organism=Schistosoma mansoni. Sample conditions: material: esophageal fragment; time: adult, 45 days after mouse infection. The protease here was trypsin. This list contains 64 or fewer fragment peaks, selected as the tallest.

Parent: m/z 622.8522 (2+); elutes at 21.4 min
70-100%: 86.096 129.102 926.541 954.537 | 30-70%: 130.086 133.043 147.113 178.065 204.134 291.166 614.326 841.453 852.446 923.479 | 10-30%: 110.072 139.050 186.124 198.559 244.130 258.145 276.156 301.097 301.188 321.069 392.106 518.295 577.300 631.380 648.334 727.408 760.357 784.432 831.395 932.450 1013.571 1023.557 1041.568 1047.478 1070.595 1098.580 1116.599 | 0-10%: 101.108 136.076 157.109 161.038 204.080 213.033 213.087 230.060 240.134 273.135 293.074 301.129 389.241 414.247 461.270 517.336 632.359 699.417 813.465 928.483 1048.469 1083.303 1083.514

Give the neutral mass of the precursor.
With 1.00728 as the proton mass, (m/z − 1.00728) × 2 = 1243.690 Da.

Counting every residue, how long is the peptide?
Peptide length = 12 residues.

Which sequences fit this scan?
- RKEAEIGGLSGK (confidence 99%)

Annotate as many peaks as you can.
immonium L/I at 86.096 | immonium K at 101.108 | y1-H2O at 129.102 | y1-NH3 at 130.086 | y1 at 147.113 | y2-H2O at 186.124 | y2 at 204.134 | KE-H2O internal at 240.134 | KE internal at 258.145 | y3 at 291.166 | b3 at 414.247 | y5 at 461.270 | y6 at 518.295 | b5 at 614.326 | y7 at 631.380 | a6 at 699.417 | b6 at 727.408 | b7 at 784.432 | b8 at 841.453 | a9 at 926.541 | b9 at 954.537 | a10 at 1013.571 | b10-H2O at 1023.557 | b10 at 1041.568
Likely also present: C[Carbamidomethyl]C[Carbamidomethyl]AGYDKIEK, 2+, precursor 622.28. Ions: y2 at 276.156 | b2 at 321.069 | y3 at 389.241 | b3 at 392.106 | y4 at 517.336 | y5 at 632.359 | y7 at 852.446 | y8 at 923.479 | y9 at 1083.514